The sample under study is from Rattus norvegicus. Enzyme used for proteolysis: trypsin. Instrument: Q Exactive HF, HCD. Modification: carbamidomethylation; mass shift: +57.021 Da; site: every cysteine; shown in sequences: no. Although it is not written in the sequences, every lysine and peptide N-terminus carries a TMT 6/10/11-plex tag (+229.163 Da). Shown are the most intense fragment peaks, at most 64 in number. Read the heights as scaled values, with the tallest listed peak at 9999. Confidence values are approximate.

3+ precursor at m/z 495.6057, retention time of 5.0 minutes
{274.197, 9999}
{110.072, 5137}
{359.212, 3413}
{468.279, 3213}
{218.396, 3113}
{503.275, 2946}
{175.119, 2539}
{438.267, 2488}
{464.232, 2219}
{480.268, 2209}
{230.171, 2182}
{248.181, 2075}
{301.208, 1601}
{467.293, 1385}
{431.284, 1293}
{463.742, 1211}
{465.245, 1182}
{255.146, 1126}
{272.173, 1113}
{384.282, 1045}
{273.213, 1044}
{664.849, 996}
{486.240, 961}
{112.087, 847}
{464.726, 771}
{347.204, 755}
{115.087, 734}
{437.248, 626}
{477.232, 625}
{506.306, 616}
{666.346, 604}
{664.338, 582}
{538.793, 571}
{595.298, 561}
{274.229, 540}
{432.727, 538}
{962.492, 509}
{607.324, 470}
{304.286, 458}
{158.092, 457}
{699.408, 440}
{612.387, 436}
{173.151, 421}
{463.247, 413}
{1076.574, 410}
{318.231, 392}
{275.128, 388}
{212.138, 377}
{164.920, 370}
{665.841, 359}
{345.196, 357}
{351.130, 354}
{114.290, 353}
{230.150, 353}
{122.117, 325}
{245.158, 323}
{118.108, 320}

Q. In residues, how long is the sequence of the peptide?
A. It contains 11 residues.

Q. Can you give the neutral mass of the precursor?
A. Computed: 1483.795 Da. Method: (m/z − 1.00728) × 3.

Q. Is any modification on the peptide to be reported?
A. No, nothing to report.

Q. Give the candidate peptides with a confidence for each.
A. HRPQAADAHPR
Confidence: 99%
Next best: none close

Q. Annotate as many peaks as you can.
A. 110.072 imm H | 112.087 imm R-NH3 | 158.092 y1-NH3 | 175.119 y1 | 230.171 intact tag | 255.146 y2-NH3 | 272.173 y2 | 437.248 b6-NH3++ | 463.247 y4-NH3 | 480.268 y4 | 503.275 b7++ | 506.306 b2-NH3 | 538.793 b8++ | 595.298 y5 | 607.324 b9++ | 1076.574 b8

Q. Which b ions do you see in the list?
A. b7, b8 and b9.